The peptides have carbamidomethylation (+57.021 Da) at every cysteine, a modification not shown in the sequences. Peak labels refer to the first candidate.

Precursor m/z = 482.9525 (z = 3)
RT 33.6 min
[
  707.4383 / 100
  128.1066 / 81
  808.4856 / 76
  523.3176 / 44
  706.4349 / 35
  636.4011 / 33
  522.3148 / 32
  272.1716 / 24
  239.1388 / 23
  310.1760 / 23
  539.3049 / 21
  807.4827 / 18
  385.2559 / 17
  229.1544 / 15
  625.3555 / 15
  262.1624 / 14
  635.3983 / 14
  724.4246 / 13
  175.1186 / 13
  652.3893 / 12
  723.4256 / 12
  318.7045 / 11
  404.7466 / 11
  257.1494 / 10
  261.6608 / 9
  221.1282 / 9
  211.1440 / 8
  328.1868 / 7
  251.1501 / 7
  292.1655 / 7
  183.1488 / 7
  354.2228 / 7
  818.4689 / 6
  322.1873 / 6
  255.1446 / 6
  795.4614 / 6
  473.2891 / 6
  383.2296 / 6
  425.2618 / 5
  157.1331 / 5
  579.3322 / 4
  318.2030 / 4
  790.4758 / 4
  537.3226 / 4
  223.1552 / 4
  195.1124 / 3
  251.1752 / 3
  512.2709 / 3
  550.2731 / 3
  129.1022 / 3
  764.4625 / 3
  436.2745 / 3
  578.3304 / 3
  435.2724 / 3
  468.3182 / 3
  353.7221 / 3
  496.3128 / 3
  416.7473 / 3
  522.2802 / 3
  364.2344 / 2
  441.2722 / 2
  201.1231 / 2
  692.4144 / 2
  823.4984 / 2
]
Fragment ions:
ion	m/z
y1 +R	175.1186
y3 +LH	425.2618
y4 +N	539.3049
y5 +I	652.3893
y6 +A	723.4256
b3 +(+26)-IKD	383.2296
b4 +I	496.3128
b5 +E	625.3555
b6 +V	724.4246
b7 +A	795.4614
y4-NH3	522.2802
b2-NH3	251.1752
a4	468.3182
Peptide: (+26)-IKDIEVAINLHR (0.40); none of these (0.60)
Neutral mass: 1445.836 Da

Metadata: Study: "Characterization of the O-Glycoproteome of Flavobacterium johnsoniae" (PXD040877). The biological source of the sample is Flavobacterium johnsoniae UW101. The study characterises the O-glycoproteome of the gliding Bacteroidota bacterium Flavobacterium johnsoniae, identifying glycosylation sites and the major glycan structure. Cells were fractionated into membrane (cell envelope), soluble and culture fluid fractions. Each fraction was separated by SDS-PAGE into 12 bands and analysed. Recorded for this sample: strain: UW101; extract: SDS-PAGE gel bands, trypsin digest. Cleaved with trypsin. Instrument of acquisition: Orbitrap Fusion Lumos.